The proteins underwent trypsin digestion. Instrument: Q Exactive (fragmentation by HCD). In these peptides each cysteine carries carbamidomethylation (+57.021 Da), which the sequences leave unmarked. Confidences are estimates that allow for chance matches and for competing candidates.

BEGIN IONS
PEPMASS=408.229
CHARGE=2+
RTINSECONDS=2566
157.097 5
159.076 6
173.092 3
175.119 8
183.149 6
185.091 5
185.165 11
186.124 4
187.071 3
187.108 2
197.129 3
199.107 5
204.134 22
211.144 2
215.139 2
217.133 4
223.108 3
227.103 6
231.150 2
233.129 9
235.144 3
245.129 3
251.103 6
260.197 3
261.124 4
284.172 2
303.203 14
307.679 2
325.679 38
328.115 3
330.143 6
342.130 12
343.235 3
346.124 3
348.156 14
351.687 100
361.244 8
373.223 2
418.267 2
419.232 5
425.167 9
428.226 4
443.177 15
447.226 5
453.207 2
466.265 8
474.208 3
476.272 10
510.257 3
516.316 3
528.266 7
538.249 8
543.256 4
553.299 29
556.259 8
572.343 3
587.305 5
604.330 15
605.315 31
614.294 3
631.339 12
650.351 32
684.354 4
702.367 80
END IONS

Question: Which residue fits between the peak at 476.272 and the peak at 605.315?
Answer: The gap amounts to 129.043; the matching residue is glutamate (E) at residue mass 129.043.

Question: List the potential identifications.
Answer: LPEDTIK
Estimated confidence: almost certain, 99%

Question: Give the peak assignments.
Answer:
183.149 a2
197.129 internal-TI-H2O
199.107 internal-PE-CO
211.144 b2
215.139 internal-TI
227.103 internal-PE
260.197 y2
328.115 internal-EDT-H2O
342.130 internal-PED
343.235 y3-H2O
346.124 internal-EDT
351.687 y6++
361.244 y3
443.177 internal-PEDT
476.272 y4
528.266 a5
538.249 b5-H2O
556.259 b5
587.305 y5-H2O
605.315 y5
684.354 y6-H2O
702.367 y6

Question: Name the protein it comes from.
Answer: Glutamate synthase [NADPH] large chain (gltB, O67512), residues 1274 to 1280.

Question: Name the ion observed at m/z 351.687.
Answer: The identity of the m/z 351.687 peak is y6++: the last 6 residues (PEDTIK), charge 2+.

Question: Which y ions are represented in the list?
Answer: y2, y3, y4, y5 and y6.

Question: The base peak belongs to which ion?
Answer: Ion y6++ is the peak at m/z 351.687: the last 6 residues (PEDTIK), charge 2+.